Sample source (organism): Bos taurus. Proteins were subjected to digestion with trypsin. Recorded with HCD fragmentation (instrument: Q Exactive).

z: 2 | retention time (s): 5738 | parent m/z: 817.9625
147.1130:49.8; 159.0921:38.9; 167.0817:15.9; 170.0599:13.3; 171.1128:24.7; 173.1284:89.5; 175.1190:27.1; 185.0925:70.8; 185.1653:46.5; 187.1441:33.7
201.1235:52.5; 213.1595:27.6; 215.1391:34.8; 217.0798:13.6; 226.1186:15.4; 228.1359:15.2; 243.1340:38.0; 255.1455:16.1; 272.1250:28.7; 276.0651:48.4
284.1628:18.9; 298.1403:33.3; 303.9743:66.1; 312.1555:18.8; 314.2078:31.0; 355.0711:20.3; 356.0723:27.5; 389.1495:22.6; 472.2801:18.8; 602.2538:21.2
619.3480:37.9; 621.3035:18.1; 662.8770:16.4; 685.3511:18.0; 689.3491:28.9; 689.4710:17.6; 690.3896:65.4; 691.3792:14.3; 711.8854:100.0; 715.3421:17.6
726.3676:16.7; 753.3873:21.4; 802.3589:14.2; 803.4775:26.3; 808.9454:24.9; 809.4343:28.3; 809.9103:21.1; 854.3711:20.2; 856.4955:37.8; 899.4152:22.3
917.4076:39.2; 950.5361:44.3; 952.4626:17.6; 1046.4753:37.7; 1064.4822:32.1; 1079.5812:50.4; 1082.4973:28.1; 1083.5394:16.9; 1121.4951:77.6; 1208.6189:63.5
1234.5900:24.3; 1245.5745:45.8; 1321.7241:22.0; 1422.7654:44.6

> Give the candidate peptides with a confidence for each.
LVTLEEFLASTQRK (0.99)

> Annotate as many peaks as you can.
147.1130 -> y1 | 185.1653 -> a2 | 213.1595 -> b2 | 314.2078 -> b3 | 619.3480 -> y5 | 690.3896 -> y6 | 711.8854 -> y12++ | 803.4775 -> y7 | 808.9454 -> precursor-H2O++ | 809.4343 -> precursor-NH3++ | 950.5361 -> y8 | 1079.5812 -> y9 | 1208.6189 -> y10 | 1321.7241 -> y11 | 1422.7654 -> y12

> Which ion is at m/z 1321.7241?
The peak at m/z 1321.7241 comes from y11, that is, the last 11 residues (LEEFLASTQRK), charge 1+.

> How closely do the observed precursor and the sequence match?
The theoretical value, m/z 817.9592, yields a relative error of +4.0 ppm.